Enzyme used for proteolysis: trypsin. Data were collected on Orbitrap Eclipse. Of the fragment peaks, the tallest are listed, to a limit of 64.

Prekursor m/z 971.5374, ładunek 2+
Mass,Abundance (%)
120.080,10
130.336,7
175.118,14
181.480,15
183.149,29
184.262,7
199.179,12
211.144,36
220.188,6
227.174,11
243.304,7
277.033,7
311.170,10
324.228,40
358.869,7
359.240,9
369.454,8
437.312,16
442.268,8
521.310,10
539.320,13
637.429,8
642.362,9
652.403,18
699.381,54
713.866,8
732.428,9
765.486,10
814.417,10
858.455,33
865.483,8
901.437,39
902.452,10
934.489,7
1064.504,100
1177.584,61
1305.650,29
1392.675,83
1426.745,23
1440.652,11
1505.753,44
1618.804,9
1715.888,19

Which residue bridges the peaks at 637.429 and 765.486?
gap=128.057; residue=glutamine (Q); residue mass=128.059

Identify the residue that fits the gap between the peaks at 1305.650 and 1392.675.
Subtraction gives 87.025, which matches the residue mass of serine (S) (87.032).

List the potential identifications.
LLPILSQIYSDGPGEALR, probability 0.99

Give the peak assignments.
  175.118 y1
  359.240 y3
  642.362 y6
  699.381 y7
  814.417 y8
  901.437 y9
  1064.504 y10
  1177.584 y11
  1305.650 y12
  1392.675 y13
  1505.753 y14
  1715.888 y16
  858.455 y16 2+
  227.174 b2
  324.228 b3
  437.312 b4
  637.429 b6
  765.486 b7
  199.179 a2
  183.149 int LP-CO
  211.144 int LP
  442.268 int ILSQ
  539.320 int PILSQ
  652.403 int PILSQI

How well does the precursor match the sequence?
Calculated m/z: 971.5358; error: +1.6 ppm.

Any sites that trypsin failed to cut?
None present.

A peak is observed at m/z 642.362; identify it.
Ion y6 is the peak at m/z 642.362: the last 6 residues (PGEALR), charge 1+.